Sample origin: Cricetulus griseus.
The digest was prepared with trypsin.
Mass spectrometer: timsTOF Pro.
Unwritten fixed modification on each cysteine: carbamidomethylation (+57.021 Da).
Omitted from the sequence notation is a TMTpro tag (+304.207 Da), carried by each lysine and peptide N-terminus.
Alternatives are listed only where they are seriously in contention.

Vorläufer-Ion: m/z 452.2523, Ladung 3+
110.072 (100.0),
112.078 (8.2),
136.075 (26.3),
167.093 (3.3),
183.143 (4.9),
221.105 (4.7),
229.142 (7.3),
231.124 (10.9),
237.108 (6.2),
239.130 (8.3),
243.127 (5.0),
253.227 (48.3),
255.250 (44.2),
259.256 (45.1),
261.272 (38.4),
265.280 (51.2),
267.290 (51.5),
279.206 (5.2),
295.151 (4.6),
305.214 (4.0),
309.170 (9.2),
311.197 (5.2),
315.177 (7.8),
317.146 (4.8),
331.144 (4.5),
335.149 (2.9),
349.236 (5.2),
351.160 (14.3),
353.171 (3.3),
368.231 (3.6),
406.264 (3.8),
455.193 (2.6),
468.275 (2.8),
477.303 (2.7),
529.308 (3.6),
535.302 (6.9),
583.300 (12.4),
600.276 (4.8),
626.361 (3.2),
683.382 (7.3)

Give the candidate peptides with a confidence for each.
TEHGPSGPLR
Confidence in the match: 99%
Other candidates: -

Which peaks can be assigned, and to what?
{"immonium H": 110.072, "y7": 683.382, "b2": 535.302, "tag ion": 305.214, "b1": 406.264, "y5": 529.308, "y3-NH3": 368.231, "y6": 626.361}

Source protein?
Protein PRRC2C isoform X2 (Prrc2c, A0A9J7JSD1), residues 1212 to 1221 (other genes whose proteins hold it: 1).